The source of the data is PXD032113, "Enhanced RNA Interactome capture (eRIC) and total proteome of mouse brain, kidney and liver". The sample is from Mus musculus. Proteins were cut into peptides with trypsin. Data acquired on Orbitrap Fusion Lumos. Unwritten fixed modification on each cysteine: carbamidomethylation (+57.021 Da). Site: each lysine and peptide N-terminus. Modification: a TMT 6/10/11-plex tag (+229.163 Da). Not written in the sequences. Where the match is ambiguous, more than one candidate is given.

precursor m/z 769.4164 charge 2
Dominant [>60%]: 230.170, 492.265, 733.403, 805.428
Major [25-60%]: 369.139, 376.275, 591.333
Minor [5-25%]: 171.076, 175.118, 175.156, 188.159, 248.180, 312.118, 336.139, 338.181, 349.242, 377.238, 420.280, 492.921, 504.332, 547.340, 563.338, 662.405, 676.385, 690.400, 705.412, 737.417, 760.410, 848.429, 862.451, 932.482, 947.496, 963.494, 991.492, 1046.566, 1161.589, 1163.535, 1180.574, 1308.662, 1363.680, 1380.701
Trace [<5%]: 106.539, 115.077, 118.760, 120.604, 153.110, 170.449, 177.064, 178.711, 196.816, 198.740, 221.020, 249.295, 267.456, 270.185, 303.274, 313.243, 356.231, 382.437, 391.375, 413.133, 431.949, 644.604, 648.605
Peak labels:
ion	m/z
cleaved tag	230.170
a1	349.242
y1	376.275
b1	377.238
b2	492.265
y3	547.340
a3	563.338
b3	591.333
a4	662.405
y4	676.385
b4	690.400
y5	733.403
p-H2O²⁺	760.410
b5	805.428
y6	848.429
b6	862.451
y7	947.496
a7	963.494
b7	991.492
y8	1046.566
y9	1161.589
Candidate sequences:
  FDVVDGEGNK - 99%
Calculated mass: 1536.8190 Da
Error: -0.5 ppm
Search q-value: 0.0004
Organism: Mus musculus
Measured neutral mass: 1536.818 Da
Order taken from the database: G8-N9